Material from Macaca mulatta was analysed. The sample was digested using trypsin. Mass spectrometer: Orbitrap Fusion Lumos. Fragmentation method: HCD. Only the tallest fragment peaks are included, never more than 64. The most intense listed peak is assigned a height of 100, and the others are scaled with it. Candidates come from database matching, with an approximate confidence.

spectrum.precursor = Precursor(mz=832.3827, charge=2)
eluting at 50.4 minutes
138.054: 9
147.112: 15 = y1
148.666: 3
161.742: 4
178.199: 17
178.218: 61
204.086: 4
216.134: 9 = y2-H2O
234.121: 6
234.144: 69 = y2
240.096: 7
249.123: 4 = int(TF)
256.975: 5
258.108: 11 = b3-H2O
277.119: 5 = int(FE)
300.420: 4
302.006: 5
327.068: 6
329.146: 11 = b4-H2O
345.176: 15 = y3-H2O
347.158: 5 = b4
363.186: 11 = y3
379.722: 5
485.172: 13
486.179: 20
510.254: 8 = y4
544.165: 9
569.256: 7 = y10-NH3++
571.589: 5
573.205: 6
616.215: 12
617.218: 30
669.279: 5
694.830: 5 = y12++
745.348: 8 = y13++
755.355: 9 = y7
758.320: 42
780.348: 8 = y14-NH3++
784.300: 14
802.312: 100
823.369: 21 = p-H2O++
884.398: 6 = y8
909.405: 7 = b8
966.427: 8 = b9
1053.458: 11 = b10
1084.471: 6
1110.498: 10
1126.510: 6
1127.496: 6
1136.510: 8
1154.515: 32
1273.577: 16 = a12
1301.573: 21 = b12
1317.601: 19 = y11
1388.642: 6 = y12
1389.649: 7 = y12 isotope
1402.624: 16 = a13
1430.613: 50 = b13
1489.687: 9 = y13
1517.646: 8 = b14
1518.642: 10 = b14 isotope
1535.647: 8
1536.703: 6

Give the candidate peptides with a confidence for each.
SSTAYNREGSTFESK
Reliability: 99%

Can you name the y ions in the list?
y1, y2, y3, y4, y7, y8, y11, y12 and y13.

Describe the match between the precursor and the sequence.
Using the theoretical m/z of 832.3815, one obtains an error of +1.4 ppm.